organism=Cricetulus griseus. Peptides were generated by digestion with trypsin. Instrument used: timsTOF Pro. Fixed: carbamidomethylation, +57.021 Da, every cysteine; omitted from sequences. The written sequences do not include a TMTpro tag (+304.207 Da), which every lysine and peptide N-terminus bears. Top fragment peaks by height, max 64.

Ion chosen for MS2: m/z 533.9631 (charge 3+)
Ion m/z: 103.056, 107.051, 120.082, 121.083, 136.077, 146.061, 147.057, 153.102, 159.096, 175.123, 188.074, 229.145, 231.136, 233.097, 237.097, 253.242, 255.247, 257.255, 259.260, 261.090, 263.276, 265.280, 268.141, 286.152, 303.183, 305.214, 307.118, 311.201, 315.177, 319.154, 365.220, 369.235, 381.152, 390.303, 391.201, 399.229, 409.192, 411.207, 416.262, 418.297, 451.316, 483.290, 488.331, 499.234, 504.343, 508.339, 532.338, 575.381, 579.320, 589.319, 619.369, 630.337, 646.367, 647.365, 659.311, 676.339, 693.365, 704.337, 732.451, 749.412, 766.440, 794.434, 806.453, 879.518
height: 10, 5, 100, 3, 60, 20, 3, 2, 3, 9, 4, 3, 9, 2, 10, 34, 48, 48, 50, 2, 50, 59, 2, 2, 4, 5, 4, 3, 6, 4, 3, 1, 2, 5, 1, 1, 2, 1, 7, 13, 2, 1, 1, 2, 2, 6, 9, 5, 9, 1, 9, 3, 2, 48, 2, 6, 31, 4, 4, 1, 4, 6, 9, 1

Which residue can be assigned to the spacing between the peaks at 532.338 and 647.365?
Observed 115.027, residue mass 115.027, matched to aspartate (D).

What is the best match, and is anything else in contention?
LNDFINYLQR
Assignment confidence: 0.99

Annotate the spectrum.
- 303.183: y2
- 416.262: y3
- 579.320: y4
- 693.365: y5
- 806.453: y6
- 418.297: b1
- 532.338: b2
- 647.365: b3
- 794.434: b4
- 286.152: y2-NH3
- 399.229: y3-NH3
- 676.339: y5-NH3
- 630.337: b3-NH3
- 390.303: a1
- 504.343: a2
- 619.369: a3
- 766.440: a4
- 120.082: imm F
- 136.077: imm Y
- 305.214: tag ion